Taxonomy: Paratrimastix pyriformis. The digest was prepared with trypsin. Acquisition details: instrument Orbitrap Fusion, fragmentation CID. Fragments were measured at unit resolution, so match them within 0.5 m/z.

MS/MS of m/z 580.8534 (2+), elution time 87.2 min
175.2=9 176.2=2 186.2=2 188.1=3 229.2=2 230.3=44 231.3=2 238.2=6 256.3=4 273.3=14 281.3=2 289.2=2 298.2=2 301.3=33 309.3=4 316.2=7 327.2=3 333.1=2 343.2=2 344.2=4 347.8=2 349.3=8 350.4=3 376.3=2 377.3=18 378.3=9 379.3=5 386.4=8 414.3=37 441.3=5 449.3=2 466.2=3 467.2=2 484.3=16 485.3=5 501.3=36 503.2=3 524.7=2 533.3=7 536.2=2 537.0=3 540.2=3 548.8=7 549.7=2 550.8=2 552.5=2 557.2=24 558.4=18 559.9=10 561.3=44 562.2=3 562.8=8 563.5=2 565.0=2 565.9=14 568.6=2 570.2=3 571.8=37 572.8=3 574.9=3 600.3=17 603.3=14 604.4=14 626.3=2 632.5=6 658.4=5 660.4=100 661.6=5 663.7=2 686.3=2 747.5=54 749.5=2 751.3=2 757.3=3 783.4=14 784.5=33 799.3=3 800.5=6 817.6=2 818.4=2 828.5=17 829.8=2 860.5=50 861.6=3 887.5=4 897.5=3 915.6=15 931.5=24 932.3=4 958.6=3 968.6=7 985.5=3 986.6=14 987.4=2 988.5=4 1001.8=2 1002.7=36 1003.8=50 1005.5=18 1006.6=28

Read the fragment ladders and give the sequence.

In neutral form, the 2+ precursor at m/z 580.8534 has a mass of 1159.692 Da.

y series, read from the C-terminus, beginning at water plus a proton (19.018):
y1 175.2: +156.2 = R
y3 333.1: +157.9 = possibly A + S, or G + T (order not shown)
y5 501.3: +168.2 = possibly A + P (order not shown)
y6 600.3: +99.0 = V
y7 747.5: +147.2 = F
y8 860.5: +113.0 = L/I
Remaining mass between the last y ion and MH+: 300.2 = A with the terminal +229.16

From the N-terminus, the b series, with one proton (1.007) as its origin:
b1 301.3: +300.3 = A with the terminal +229.16
b2 414.3: +113.0 = L/I
b3 561.3: +147.0 = F
b4 660.4: +99.1 = V
b6 828.5: +168.1 = possibly A + P (order not shown)
b7 915.6: +87.1 = S
b8 986.6: +71.0 = A
Between the last b ion and the whole peptide (MH+ - H2O): 156.1 = R

Reading, N- to C-terminus: (+229.16)-ALFV{168.1}SAR (unresolved stretches are given as masses). L stands for leucine or isoleucine, which have the same mass.

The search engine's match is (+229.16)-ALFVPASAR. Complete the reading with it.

PA accounts for the 168.1 gap (calc. 168.090).
Whole peptide: calculated 1159.692 Da, measured 1159.692.

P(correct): 0.99
Labelled peaks: y(1) 175.2, a(1) 273.3, b(1) 301.3, y(3)-NH3 316.2, y(3) 333.1, a(2) 386.4, b(2) 414.3, y(5)-NH3 484.3, y(5)-NH3 iso1 485.3, y(5) 501.3, a(3) 533.3, b(3) 561.3, b(3) iso1 562.2, parent-H2O(2+) 571.8, y(6) 600.3, a(4) 632.5, b(4) 660.4, y(7) 747.5, b(6) 828.5, y(8) 860.5, y(8) iso1 861.6, a(7) 887.5, b(7)-H2O 897.5, b(7) 915.6, a(8) 958.6, b(8)-H2O 968.6, b(8) 986.6, b(8) iso1 987.4